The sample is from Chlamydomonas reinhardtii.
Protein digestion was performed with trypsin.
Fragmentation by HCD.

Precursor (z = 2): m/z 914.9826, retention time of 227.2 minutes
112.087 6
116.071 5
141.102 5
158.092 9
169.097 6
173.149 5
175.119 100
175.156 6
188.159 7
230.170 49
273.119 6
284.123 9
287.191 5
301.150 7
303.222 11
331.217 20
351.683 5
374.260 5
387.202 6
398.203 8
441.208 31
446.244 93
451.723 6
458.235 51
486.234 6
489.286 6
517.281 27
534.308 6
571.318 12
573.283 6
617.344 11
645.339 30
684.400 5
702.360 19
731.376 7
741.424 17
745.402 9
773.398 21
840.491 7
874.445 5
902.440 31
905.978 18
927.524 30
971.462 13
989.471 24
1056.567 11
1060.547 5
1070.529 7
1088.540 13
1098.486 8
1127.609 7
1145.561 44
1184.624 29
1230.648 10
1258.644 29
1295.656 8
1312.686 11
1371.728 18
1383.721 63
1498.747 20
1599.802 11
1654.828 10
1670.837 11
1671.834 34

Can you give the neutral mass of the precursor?
1827.951 Da, obtained as 2 × (m/z − 1.00728).

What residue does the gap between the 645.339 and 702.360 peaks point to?
The difference is 57.021, which corresponds to glycine (G), residue mass 57.021.

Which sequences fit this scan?
- (tmt)-TDAQGAESVGLLPADR | 99%

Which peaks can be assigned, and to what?
175.119 = y(1) +R, 458.235 = y(4) +PAD, 571.318 = y(5) +L, 684.400 = y(6) +L, 741.424 = y(7) +G, 840.491 = y(8) +V, 927.524 = y(9) +S, 1056.567 = y(10) +E, 1127.609 = y(11) +A, 1184.624 = y(12) +G, 1312.686 = y(13) +Q, 1383.721 = y(14) +A, 1498.747 = y(15) +D, 331.217 = b(1) +(tmt)-T, 446.244 = b(2) +D, 517.281 = b(3) +A, 645.339 = b(4) +Q, 702.360 = b(5) +G, 773.398 = b(6) +A, 902.440 = b(7) +E, 989.471 = b(8) +S, 1088.540 = b(9) +V, 1145.561 = b(10) +G, 1258.644 = b(11) +L, 1371.728 = b(12) +L, 158.092 = y(1)-NH3, 273.119 = y(2)-NH3, 441.208 = y(4)-NH3, 1295.656 = y(13)-NH3, 971.462 = b(8)-H2O, 1070.529 = b(9)-H2O, 303.222 = a(1), 489.286 = a(3), 617.344 = a(4), 745.402 = a(6), 874.445 = a(7), 1060.547 = a(9), 1230.648 = a(11), 905.978 = parent-H2O++, 141.102 = internal PA-CO, 169.097 = internal PA, 284.123 = internal PAD, 112.087 = immonium R-NH3, 230.170 = cleaved tag